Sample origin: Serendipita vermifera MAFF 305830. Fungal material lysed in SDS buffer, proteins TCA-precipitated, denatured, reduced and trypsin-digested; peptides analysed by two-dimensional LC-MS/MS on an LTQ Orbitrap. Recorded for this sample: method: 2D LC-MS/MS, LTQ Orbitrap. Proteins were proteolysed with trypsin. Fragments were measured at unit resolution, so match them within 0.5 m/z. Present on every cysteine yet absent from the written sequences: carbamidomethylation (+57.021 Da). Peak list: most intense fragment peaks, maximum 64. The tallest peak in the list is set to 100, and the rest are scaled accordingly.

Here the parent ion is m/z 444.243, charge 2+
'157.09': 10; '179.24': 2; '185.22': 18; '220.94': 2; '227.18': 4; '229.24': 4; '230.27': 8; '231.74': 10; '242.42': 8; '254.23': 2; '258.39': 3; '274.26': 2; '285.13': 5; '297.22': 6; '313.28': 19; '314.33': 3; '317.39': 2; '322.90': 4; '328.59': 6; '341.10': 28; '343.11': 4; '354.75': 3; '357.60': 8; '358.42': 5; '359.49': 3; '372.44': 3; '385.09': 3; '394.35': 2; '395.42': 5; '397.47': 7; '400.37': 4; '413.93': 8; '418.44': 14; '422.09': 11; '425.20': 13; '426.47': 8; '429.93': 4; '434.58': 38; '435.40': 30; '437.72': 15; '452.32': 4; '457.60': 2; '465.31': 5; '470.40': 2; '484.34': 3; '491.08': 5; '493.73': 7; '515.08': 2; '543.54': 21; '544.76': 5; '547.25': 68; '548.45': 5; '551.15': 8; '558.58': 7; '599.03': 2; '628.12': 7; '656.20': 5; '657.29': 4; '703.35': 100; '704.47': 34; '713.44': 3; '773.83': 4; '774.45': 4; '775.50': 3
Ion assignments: 157.09 [a(2) or y(1)-18], 185.22 [b(2)], 313.28 [a(4)], 341.10 [b(4)], 418.44 [y(3)], 452.32 [b(5)-18], 470.40 [b(5)], 547.25 [y(4)], 548.45 [y(4) 13C], 656.20 [b(6)], 703.35 [y(6)], 704.47 [y(6) 13C], 713.44 [b(7)], 774.45 [y(7)]
Peptide: LAGVEWGR
Match probability: 99%
Modified residues: none
Elemental formula: C40H62N12O11
Cleavages seen: 6 of 7
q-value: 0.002
Measured neutral mass: 886.471 Da